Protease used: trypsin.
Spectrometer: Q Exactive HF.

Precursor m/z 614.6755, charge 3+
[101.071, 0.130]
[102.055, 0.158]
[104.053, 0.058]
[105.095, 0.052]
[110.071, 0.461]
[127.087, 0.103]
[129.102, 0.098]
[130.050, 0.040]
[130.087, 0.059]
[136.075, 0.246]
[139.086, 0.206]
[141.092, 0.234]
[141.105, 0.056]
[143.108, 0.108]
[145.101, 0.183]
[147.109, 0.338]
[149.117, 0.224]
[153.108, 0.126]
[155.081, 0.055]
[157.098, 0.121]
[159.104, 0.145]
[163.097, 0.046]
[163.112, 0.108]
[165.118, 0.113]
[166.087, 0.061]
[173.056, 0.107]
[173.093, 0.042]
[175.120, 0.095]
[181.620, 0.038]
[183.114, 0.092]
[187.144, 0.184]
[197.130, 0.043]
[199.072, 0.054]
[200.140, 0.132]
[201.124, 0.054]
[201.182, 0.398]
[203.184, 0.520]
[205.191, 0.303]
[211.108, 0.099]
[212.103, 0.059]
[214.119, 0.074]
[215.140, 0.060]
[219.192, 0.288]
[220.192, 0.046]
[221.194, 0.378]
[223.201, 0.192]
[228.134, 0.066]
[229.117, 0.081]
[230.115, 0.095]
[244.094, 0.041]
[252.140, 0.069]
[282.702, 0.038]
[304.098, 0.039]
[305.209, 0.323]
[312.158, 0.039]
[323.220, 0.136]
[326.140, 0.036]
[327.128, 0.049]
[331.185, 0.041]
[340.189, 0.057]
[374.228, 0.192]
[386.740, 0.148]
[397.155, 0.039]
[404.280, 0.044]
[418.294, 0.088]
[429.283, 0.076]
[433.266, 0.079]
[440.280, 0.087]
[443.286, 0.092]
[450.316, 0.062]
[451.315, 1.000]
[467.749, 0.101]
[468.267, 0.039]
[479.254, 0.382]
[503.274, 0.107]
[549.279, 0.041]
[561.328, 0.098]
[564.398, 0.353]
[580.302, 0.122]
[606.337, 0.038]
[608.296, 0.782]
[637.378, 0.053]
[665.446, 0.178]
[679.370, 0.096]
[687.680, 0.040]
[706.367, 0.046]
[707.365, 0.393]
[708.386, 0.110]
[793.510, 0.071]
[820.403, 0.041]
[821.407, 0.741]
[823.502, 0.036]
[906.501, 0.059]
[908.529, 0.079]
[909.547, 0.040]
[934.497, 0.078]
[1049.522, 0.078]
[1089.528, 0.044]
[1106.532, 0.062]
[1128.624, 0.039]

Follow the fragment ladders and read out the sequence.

The 3+ precursor at m/z 614.6755 corresponds to a neutral mass of 1841.005 Da.

We read the y series from the C-terminus, starting from water plus a proton (19.018):
y1 451.315: +432.297 = K(+304.21)
y2 564.398: +113.083 = L/I
y3 665.446: +101.048 = T
y? 793.510: +128.064 = a gap, perhaps Q, or A + G
y? 908.529: +115.019 = perhaps D
Taking the last y ion from MH+ leaves 933.48 = an unassigned stretch

b series from the N-terminal end, starting value H+ (1.007):
b? 707.365: +706.358 = an unassigned stretch
b? 821.407: +114.042 = N
b? 934.497: +113.090 = L/I
b? 1049.522: +115.025 = perhaps D
b? 1106.532: +57.010 = G

Given the precursor mass, the b ion at 1106.532 and the y ion at 665.446 break bonds that are 71.04 apart: A

The steps fix <706.358>NL<115.025>GATLK[iTRAQ8plex], where a mass stands for residues that they leave open. I and L are not distinguished.

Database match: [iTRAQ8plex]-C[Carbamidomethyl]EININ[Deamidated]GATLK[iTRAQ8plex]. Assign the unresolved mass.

Gap 706.358 -> [iTRAQ8plex]-C[Carbamidomethyl]EI (706.363)
Gap 115.025 -> N[Deamidated] (115.027)
Peptide mass: 1841.018 Da (calculated).

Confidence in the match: almost certain
Explained peaks:
451.315	y1+
821.407	b4+
707.365	b3+
564.398	y2+
305.209	whole tag
665.446	y3+
102.055	imm(E)
679.370	a3+
908.529	y6+
1049.522	b6+
934.497	b5+
793.510	y5+
1106.532	b7+
906.501	a5+
282.702	y2++